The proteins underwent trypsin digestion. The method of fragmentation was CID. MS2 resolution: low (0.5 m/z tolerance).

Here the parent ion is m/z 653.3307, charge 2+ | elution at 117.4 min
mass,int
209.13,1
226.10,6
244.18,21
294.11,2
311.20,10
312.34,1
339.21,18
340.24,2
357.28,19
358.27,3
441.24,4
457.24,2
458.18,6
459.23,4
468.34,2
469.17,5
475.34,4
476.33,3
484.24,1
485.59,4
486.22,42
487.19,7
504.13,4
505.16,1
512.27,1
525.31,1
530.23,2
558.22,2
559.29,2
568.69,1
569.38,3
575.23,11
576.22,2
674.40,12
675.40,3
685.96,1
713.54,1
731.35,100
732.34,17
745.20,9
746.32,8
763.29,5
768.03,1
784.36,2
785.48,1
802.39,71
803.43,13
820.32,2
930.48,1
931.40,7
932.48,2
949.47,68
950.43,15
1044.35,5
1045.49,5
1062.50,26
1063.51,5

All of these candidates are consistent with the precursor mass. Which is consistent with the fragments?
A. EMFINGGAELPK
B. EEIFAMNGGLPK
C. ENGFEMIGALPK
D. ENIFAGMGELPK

Best fit: D
For the b and y ions, the match counts are 8 for A, 5 for B, 5 for C and 13 for D.

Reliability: 99%
Fragment assignments:
- b_2-H2O, 226.10
- y_2 or b_2, 244.18
- b_3-H2O or y_3-H2O, 339.21
- y_3, 357.28
- y_3 iso1, 358.27
- y_4-NH3, 469.17
- y_9^2, 475.34
- y_4 or b_4-H2O, 486.22
- b_4, 504.13
- b_4 iso1, 505.16
- b_5, 575.23
- b_5 iso1, 576.22
- y_6, 674.40
- y_6 iso1, 675.40
- y_7, 731.35
- y_7 iso1, 732.34
- b_7-H2O, 745.20
- b_7, 763.29
- y_8, 802.39
- y_8 iso1, 803.43
- b_8, 820.32
- y_9, 949.47
- y_9 iso1, 950.43
- b_10 or y_10, 1062.50